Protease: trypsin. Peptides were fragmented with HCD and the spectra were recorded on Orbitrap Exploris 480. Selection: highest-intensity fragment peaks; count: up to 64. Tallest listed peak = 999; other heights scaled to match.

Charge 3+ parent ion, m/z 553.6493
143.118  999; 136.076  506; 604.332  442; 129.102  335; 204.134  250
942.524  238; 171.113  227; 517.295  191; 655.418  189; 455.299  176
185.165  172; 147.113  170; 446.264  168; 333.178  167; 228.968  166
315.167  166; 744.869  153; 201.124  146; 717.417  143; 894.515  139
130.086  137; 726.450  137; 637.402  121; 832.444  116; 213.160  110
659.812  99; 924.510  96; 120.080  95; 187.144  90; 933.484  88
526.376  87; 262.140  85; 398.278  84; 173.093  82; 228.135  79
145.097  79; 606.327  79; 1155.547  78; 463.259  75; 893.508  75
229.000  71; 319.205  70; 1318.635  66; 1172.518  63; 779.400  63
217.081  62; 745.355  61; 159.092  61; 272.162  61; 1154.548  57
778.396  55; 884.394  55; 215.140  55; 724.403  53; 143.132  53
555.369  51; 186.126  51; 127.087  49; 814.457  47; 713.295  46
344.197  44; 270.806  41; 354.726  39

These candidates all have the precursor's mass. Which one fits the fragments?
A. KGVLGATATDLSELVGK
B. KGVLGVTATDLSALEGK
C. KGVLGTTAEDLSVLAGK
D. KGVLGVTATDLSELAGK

It is B, KGVLGVTATDLSALEGK. The number of matched b and y ions is 5 for A, 15 for B, 5 for C and 13 for D.

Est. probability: 99%
Fragment matches: {"129.102": "y(1)-H2O", "130.086": "y(1)-NH3", "147.113": "y(1)", "186.126": "b(2)", "204.134": "y(2)", "272.162": "internal-VTA", "315.167": "y(3)-H2O", "319.205": "b(7)-H2O^2+", "333.178": "y(3)", "354.726": "b(8)-H2O^2+", "398.278": "b(4)", "446.264": "y(4)", "455.299": "b(5)", "463.259": "b(10)-NH3^2+", "517.295": "y(5)", "604.332": "y(6)", "637.402": "b(7)-H2O", "655.418": "b(7)", "717.417": "y(7)", "726.450": "b(8)", "832.444": "y(8)", "924.510": "b(10)-H2O", "933.484": "y(9)", "942.524": "b(10)"}